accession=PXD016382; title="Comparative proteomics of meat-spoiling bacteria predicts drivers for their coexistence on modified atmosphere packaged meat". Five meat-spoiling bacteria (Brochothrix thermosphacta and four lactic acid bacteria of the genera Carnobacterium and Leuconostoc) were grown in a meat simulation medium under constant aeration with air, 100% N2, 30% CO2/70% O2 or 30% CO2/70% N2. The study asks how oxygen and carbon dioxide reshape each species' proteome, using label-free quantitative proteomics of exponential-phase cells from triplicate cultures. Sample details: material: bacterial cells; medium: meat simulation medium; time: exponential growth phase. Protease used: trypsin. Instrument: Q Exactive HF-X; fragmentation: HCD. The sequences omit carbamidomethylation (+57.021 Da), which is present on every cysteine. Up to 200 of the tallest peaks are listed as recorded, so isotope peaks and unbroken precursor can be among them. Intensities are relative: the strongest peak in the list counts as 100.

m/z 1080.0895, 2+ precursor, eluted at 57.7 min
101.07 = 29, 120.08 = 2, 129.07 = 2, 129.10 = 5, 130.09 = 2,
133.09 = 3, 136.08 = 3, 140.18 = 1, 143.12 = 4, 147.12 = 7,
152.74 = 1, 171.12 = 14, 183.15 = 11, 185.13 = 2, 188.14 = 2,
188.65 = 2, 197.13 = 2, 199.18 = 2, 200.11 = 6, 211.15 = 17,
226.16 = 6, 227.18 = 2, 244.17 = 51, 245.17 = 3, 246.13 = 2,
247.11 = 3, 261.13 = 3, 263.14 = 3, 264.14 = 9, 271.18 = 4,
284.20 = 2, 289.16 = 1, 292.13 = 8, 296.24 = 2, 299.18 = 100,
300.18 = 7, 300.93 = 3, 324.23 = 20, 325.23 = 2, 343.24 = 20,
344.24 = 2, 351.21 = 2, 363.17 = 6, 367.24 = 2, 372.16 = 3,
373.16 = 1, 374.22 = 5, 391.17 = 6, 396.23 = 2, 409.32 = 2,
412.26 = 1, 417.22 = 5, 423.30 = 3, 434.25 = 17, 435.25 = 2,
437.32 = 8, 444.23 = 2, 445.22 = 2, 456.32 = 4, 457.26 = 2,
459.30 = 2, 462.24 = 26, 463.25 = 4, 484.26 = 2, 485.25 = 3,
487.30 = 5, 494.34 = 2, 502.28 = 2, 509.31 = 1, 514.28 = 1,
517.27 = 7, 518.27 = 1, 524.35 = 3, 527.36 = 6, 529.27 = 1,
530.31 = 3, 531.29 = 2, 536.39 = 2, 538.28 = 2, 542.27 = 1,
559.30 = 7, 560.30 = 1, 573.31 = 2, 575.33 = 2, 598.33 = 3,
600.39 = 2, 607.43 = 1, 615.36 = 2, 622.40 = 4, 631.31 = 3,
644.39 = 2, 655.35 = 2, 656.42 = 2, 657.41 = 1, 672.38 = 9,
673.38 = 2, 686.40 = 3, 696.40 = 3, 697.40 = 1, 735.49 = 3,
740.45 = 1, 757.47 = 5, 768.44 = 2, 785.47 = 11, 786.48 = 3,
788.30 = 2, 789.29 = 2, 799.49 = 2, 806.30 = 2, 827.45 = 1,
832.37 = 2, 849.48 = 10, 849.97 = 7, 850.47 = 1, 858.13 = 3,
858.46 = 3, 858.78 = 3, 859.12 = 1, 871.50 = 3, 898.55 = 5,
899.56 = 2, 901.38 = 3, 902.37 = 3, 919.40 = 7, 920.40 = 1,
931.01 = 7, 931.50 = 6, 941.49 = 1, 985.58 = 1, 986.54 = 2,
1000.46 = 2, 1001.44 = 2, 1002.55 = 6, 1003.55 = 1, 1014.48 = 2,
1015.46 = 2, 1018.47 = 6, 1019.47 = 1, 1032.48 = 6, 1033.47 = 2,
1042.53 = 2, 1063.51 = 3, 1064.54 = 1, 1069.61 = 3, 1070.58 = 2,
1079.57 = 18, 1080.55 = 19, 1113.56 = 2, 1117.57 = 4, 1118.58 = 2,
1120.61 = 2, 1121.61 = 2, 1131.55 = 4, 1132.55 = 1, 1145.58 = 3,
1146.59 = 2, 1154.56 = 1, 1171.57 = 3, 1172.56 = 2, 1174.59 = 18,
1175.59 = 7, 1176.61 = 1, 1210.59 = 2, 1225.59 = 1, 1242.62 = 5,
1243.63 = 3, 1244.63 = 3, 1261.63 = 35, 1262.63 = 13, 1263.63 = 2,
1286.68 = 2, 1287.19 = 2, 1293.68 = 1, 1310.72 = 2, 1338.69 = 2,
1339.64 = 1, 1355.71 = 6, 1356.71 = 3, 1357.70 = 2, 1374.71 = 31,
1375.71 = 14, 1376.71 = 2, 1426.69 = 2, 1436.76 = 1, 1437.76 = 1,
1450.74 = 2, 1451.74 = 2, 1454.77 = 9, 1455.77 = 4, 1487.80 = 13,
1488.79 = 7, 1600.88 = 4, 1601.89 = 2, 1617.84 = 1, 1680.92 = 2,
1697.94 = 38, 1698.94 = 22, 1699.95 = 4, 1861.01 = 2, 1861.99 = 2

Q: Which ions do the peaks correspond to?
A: 147.12 (y1 +K) | 244.17 (y2 +P) | 343.24 (y3 +V) | 456.32 (y4 +I) | 527.36 (y5 +A) | 871.50 (y8 +NTE) | 1002.55 (y9 +M) | 1117.57 (y10 +D) | 1174.59 (y11 +G) | 1261.63 (y12 +S) | 631.31 (y12^2) | 1374.71 (y13 +L) | 1487.80 (y14 +I) | 1600.88 (y15 +I) | 1697.94 (y16 +P) | 849.48 (y16^2) | 1861.01 (y17 +Y) | 931.01 (y17^2) | 171.12 (b2 +VA) | 299.18 (b3 +Q) | 462.24 (b4 +Y) | 559.30 (b5 +P) | 672.38 (b6 +I) | 785.47 (b7 +I) | 898.55 (b8 +L) | 985.58 (b9 +S) | 129.10 (y1-18) | 130.09 (y1-17) | 226.16 (y2-18) | 1680.92 (y16-17) | 444.23 (b4-18) | 445.22 (b4-17) | 542.27 (b5-17) | 655.35 (b6-17) | 768.44 (b7-17) | 143.12 (a2) | 271.18 (a3) | 434.25 (a4) | 644.39 (a6) | 757.47 (a7) | 183.15 (internal PI-28) | 185.13 (internal AI) | 197.13 (internal VP) | 199.18 (internal II-28) | 200.11 (internal AQ) | 211.15 (internal PI) | 227.18 (internal II) | 261.13 (internal YP) | 264.14 (internal QY-28) | 284.20 (internal AIV) | 292.13 (internal QY) | 324.23 (internal PII) | 363.17 (internal AQY) | 437.32 (internal PIIL) | 487.30 (internal YPII) | 502.28 (internal QYPI) | 524.35 (internal PIILS) | 101.07 (immonium Q) | 136.08 (immonium Y) | 245.17 (y2+i) | 300.18 (b3+i) | 325.23 (internal PII+i) | 344.24 (y3+i) | 435.25 (a4+i) | 463.25 (b4+i) | 560.30 (b5+i) | 673.38 (b6+i) | 849.97 (y16^2+i) | 850.47 (y16^2+2i) | 899.56 (b8+i) | 1003.55 (y9+i) | 1118.58 (y10+i) | 1175.59 (y11+i) | 1262.63 (y12+i) | 1263.63 (y12+2i) | 1375.71 (y13+i) | 1376.71 (y13+2i) | 1488.79 (y14+i) | 1601.89 (y15+i) | 1698.94 (y16+i) | 1699.95 (y16+2i)

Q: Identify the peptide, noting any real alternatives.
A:
  VAQYPIILSGDMNTEAIVPK 0.99

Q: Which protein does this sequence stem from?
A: asparaginase (ansA, A0A1D2KG74, Brochothrix thermosphacta), residues 285 to 304.

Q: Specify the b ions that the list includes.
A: b2, b3, b4, b5, b6, b7, b8 and b9.

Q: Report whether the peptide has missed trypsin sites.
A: There are none.